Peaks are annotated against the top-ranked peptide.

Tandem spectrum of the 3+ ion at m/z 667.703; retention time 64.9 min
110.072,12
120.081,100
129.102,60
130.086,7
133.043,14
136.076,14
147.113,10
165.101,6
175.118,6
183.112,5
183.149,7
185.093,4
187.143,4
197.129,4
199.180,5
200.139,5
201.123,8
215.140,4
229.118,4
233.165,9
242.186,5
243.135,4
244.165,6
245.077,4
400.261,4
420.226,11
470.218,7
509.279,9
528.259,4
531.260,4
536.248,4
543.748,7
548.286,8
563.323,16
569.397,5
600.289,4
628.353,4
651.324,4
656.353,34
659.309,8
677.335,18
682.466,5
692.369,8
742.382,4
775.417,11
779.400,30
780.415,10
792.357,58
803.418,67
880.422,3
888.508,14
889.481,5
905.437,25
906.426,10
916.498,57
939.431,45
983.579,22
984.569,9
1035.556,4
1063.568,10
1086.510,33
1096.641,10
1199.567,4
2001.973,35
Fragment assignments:
* 147.113 = y1
* 420.226 = y3
* 548.286 = y4
* 677.335 = y5
* 792.357 = y6
* 905.437 = y7
* 242.186 = b2
* 569.397 = b5
* 983.579 = b9
* 1096.641 = b10
* 129.102 = y1-H2O
* 130.086 = y1-NH3
* 531.260 = y4-NH3
* 659.309 = y5-H2O
* 133.043 = imm(C(cam))
Candidate sequences: {"IKLTLLEGDILDEQC(+57.02)LK": "99%"}
Modifications: carbamidomethylation on C15
Chemical formula: C88H153N21O29S
Theoretical neutral mass: 2000.0864 Da
Explained intensity: 28%
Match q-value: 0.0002
Order not fixed by the main ion series: I1-K2, L3-L5, L6-D9, C15-L16
Probably co-isolated: RPPSAFFLFC(+57.02)SEYRPK/3 at m/z 668.00, with y2 244.165, b5 509.279, b6 656.353, y5 692.369, y6 779.400, b7 803.418, b8 916.498, y7 939.431, b9 1063.568, y8 1086.510

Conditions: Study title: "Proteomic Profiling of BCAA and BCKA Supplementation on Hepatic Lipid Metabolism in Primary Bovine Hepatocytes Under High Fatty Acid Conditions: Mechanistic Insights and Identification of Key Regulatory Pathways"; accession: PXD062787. Organism of origin: Bos taurus. Protein reduced, alkylated, trypsin digested (S-Trap/SDC), StageTip C18 cleanup; nanoLC (EASY-nLC 1200, PepMap C18 50 cm, 65 min gradient) on Q Exactive HF-X, DDA top-15 HCD, label-free. Proteins were proteolysed with trypsin.